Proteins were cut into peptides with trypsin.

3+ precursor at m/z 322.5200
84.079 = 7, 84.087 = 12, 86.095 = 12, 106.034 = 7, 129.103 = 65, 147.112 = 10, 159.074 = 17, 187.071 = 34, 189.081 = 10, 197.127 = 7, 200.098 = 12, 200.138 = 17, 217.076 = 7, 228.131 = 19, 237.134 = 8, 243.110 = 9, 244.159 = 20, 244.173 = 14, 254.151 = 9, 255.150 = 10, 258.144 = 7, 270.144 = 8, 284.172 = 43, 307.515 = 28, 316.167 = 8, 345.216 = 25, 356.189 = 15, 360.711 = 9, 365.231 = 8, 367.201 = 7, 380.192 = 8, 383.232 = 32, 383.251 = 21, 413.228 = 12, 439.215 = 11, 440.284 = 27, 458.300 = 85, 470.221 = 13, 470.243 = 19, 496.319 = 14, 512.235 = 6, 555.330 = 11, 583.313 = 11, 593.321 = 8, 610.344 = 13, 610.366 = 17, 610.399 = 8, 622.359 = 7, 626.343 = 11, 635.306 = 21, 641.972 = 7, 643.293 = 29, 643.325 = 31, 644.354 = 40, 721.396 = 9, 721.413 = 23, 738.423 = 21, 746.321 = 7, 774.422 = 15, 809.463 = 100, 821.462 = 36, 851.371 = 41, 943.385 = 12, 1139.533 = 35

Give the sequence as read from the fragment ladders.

The 3+ precursor at m/z 322.5200 corresponds to a neutral mass of 964.538 Da.

y series from the C-terminal end, starting value H2O + H+ (19.018):
y1 147.112: +128.094 = K
y2 284.172: +137.060 = H
y4 496.319: +212.147 = a gap that could be L/I + V
y5 610.366: +114.047 = N
y6 738.423: +128.057 = Q
y7 809.463: +71.040 = A
From the last y ion to the intact peptide (MH+): 156.08 = V with the terminal +57.02

b ions read from the N-terminal end; the starting point is a proton (1.007):
b2 228.131: +227.124 = a gap that could be A + R, or L/I + N, or Q + V
b3 356.189: +128.058 = Q
b4 470.243: +114.054 = N
b5 583.313: +113.070 = L/I
What is left from the last b ion to MH+ less water: 364.22 = a gap, not read here

Joining the ladders at b 583.313 and y 284.172: 99.07 = V

The peptide (cam)-VAQNIVHK is the match, with a theoretical mass of 964.545 Da. The steps do not tell L from I, so the letters chosen there are not shown by the ladders.

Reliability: 85%
Annotation:
  809.463 y7
  129.103 a1
  284.172 y2
  738.423 y6
  470.243 b4
  228.131 b2
  610.366 y5
  200.138 a2
  356.189 b3
  496.319 y4
  86.095 imm L/I
  583.313 b5
  147.112 y1
  721.396 y6-NH3
  365.231 y3-H2O
  84.079 imm K-NH3